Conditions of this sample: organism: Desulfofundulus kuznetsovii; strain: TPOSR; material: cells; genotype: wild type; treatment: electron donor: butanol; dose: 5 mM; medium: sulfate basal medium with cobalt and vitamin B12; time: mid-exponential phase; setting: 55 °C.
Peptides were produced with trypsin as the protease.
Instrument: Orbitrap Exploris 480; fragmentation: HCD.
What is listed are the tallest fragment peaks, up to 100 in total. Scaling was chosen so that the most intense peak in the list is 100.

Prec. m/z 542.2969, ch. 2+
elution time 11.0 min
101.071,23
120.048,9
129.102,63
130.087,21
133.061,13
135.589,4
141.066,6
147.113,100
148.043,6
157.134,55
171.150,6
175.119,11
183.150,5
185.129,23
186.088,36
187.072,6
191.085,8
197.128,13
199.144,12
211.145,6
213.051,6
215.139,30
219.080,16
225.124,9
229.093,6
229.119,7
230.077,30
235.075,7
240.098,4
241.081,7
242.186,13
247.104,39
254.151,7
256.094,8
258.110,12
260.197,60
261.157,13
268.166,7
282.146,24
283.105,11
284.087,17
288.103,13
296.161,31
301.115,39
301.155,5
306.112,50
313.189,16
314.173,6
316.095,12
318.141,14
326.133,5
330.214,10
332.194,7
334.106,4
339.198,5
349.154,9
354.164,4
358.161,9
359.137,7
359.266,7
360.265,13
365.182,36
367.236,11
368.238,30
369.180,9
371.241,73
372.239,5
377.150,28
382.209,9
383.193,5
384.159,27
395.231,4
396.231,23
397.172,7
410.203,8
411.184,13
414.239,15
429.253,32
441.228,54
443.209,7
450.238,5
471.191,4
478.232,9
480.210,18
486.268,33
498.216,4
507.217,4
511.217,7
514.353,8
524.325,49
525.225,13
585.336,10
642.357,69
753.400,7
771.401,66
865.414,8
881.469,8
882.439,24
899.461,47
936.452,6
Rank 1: AIQEGVDPVR (near certain, 99%)
Formula: C46H78N14O16 | Monoisotopic mass: 1082.5720 Da | Explained intensity: 30% | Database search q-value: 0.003 | Precursor neutral mass: 1082.579 Da
Marked peaks: 101.071: imm(Q); 157.134: a2; 175.119: y1; 185.129: b2; 296.161: b3-NH3; 313.189: b3; 369.180: internal GVDP; 371.241: y3; 441.228: y8-H2O^2; 450.238: y8^2; 486.268: y4; 585.336: y5; 642.357: y6; 771.401: y7; 882.439: y8-NH3; 899.461: y8